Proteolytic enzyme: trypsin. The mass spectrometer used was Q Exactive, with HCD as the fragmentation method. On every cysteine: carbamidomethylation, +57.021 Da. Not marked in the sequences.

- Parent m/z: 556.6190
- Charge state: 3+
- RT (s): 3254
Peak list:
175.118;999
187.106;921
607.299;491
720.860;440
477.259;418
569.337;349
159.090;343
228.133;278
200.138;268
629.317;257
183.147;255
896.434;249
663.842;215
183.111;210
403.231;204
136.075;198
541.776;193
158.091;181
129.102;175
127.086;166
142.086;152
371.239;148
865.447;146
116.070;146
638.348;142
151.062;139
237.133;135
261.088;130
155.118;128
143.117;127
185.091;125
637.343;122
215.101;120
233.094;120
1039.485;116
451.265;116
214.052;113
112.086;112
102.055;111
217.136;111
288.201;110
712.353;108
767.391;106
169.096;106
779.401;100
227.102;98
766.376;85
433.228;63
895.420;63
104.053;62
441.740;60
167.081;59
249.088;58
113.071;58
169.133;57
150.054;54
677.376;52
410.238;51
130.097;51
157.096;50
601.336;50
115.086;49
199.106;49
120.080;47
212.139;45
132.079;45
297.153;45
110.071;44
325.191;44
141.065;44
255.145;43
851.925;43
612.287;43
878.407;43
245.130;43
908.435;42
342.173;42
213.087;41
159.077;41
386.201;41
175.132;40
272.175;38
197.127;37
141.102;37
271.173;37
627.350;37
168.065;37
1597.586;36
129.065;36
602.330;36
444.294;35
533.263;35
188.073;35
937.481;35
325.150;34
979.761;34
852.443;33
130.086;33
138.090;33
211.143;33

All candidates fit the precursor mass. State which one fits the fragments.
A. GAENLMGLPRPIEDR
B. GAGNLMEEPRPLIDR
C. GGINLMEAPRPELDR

C fits best. Number of matched b and y ions: 4 for A, 3 for B and 11 for C.

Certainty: 0.98
Annotation: immonium E 102.055, immonium M 104.053, immonium R-NH3 112.086, y1-NH3 158.091, y1 175.118, a3 200.138, b3 228.133, b4-NH3 325.150, b4 342.173, y3-NH3 386.201, y3 403.231, y7-NH3++ 433.228, y7++ 441.740, y8++ 477.259, y9-NH3++ 533.263, y9++ 541.776, y10++ 607.299, y5-NH3 612.287, y5 629.317, y11++ 663.842, y12-NH3++ 712.353, y12++ 720.860, y7-NH3 865.447